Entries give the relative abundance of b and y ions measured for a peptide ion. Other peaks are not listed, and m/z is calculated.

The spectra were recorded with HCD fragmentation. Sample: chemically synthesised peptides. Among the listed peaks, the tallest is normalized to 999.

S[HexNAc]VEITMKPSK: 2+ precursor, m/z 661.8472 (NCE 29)
331.198	569	y(3)
459.293	539	y(4)
467.257	649	y(8)^2+
590.333	470	y(5)
691.381	999	y(6)
804.465	569	y(7)
933.507	949	y(8)

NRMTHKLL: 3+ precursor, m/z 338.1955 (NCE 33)
132.102	579	y(1)
255.674	90	y(4)^2+
271.151	999	b(2)
373.281	160	y(3)
384.700	759	b(6)^2+
402.192	260	b(3)
441.242	180	b(7)^2+
503.239	400	b(4)
640.298	809	b(5)
768.393	90	b(6)

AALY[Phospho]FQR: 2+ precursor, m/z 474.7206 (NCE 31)
143.081	220	b(2)
175.119	150	y(1)
256.166	40	b(3)
303.178	80	y(2)
403.683	430	y(5)^2+
439.202	70	y(6)^2+
450.246	380	y(3)
499.195	20	b(4)
693.276	999	y(4)
806.360	659	y(5)
877.397	90	y(6)

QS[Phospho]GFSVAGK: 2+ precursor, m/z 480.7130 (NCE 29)
147.113	230	y(1)
204.134	679	y(2)
275.171	999	y(3)
296.064	30	b(2)
304.674	40	y(6)^2+
374.240	330	y(4)
461.272	849	y(5)
500.154	10	b(4)
608.340	120	y(6)
665.362	170	y(7)
814.313	10	b(8)
832.360	50	y(8)

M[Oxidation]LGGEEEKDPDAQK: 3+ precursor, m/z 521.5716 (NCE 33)
147.113	260	y(1)
261.127	160	b(2)
275.171	70	y(2)
279.648	110	y(5)^2+
318.148	30	b(3)
337.161	30	y(6)^2+
346.208	340	y(3)
401.209	70	y(7)^2+
461.235	70	y(4)
465.730	90	y(8)^2+
503.213	20	b(9)^2+
504.212	20	b(5)
530.251	60	y(9)^2+
558.288	999	y(5)
594.773	30	y(10)^2+
609.253	20	b(11)^2+
623.283	120	y(11)^2+
633.255	20	b(6)
651.794	969	y(12)^2+
673.315	280	y(6)
708.336	240	y(13)^2+
801.410	110	y(7)
930.453	60	y(8)
1005.419	20	b(9)
1059.495	30	y(9)

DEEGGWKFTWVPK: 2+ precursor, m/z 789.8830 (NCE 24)
244.166	999	y(2)
343.234	45	y(3)
603.327	91	y(10)^2+
667.848	136	y(11)^2+
732.370	91	y(12)^2+
777.429	45	y(6)
1236.532	45	b(10)
1335.600	409	b(11)

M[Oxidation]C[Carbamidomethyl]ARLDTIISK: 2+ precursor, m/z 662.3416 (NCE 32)
147.113	428	y(1)
234.145	999	y(2)
347.229	321	y(3)
432.689	214	b(7)^2+
489.231	71	b(8)^2+
561.361	107	y(5)
763.323	178	b(6)
864.370	321	b(7)
977.454	642	b(8)
1090.538	392	b(9)
1177.570	107	b(10)

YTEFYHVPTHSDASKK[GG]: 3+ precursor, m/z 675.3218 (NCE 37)
261.156	460	y(1)
265.118	230	b(2)
389.251	250	y(2)
394.161	140	b(3)
443.723	180	y(7)^2+
476.283	180	y(3)
541.229	60	b(4)
542.773	170	y(9)^2+
592.307	60	y(10)^2+
662.347	140	y(5)
742.368	50	y(12)^2+
749.379	500	y(6)
841.352	140	b(6)
886.438	220	y(7)
940.420	130	b(7)
987.485	110	y(8)
1084.538	999	y(9)
1183.607	110	y(10)

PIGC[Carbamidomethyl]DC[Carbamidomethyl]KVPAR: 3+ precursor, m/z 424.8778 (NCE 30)
172.108	40	y(3)^2+
175.119	180	y(1)
211.144	100	b(2)
246.156	30	y(2)
268.166	30	b(3)
285.690	20	y(5)^2+
343.209	999	y(3)
365.705	280	y(6)^2+
423.219	40	y(7)^2+
428.196	30	b(4)
442.277	420	y(4)
465.712	20	b(8)^2+
503.234	120	y(8)^2+
531.745	729	y(9)^2+
543.223	150	b(5)
570.372	130	y(5)
588.287	370	y(10)^2+
703.254	50	b(6)
730.403	90	y(6)
831.349	50	b(7)
845.430	100	y(7)
1005.460	10	y(8)
1062.482	20	y(9)

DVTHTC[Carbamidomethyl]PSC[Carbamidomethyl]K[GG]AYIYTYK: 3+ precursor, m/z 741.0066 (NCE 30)
147.113	290	y(1)
215.103	220	b(2)
310.176	430	y(2)
316.150	40	b(3)
357.647	20	b(6)^2+
406.174	30	b(7)^2+
411.224	390	y(3)
449.690	60	b(8)^2+
453.209	150	b(4)
554.257	200	b(5)
574.287	619	y(4)
582.308	110	y(8)^2+
650.774	60	b(10)^2+
662.324	150	y(9)^2+
686.293	200	b(11)^2+
687.371	410	y(5)
705.840	30	y(10)^2+
714.288	769	b(6)
754.366	330	y(11)^2+
767.824	80	b(12)^2+
811.340	50	b(7)
824.366	50	b(13)^2+
834.381	50	y(12)^2+
850.435	889	y(6)
884.905	40	y(13)^2+
898.372	240	b(8)
921.472	999	y(7)
953.435	110	y(14)^2+
1003.959	140	y(15)^2+
1058.403	220	b(9)
1163.609	170	y(8)
1323.640	70	y(9)
1410.672	30	y(10)
1507.725	50	y(11)

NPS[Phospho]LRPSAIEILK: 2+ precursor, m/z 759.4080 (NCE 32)
147.113	939	y(1)
212.103	110	b(2)
260.197	999	y(2)
373.281	340	y(3)
379.101	70	b(3)
502.324	160	y(4)
508.750	50	b(9)^2+
570.361	430	y(10)^2+
573.271	519	b(10)^2+
648.286	90	b(5)
653.860	619	y(11)^2+
870.529	380	y(8)
1016.492	100	b(9)
1026.631	100	y(9)
1139.715	230	y(10)
1145.535	310	b(10)
1258.619	120	b(11)

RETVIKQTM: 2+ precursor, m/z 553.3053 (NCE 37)
150.058	290	y(1)
251.106	250	y(2)
286.151	30	b(2)
379.165	30	y(3)
387.199	90	b(3)
410.733	70	y(7)^2+
428.256	330	b(7)^2+
478.780	120	b(8)^2+
486.267	430	b(4)
507.260	50	y(4)
599.351	919	b(5)
727.446	999	b(6)
855.505	150	b(7)

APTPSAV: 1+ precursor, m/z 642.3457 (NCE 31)
169.097	120	b(2)
189.123	40	y(2)
270.145	120	b(3)
276.155	60	y(3)
373.208	999	y(4)
454.230	60	b(5)
474.256	90	y(5)
525.267	70	b(6)
571.309	60	y(6)

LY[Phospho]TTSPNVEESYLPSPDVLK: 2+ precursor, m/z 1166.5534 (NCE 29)
260.197	30	y(2)
357.121	290	b(2)
359.265	30	y(3)
458.169	230	b(3)
559.216	80	b(4)
571.345	190	y(5)
646.248	70	b(5)
755.430	999	y(7)
843.933	120	y(15)^2+
868.514	190	y(8)
887.449	20	y(16)^2+
1031.577	80	y(9)
1085.455	30	b(9)
1118.609	130	y(10)
1247.652	170	y(11)
1376.694	250	y(12)
1475.763	40	y(13)
1686.859	519	y(15)
1773.891	90	y(16)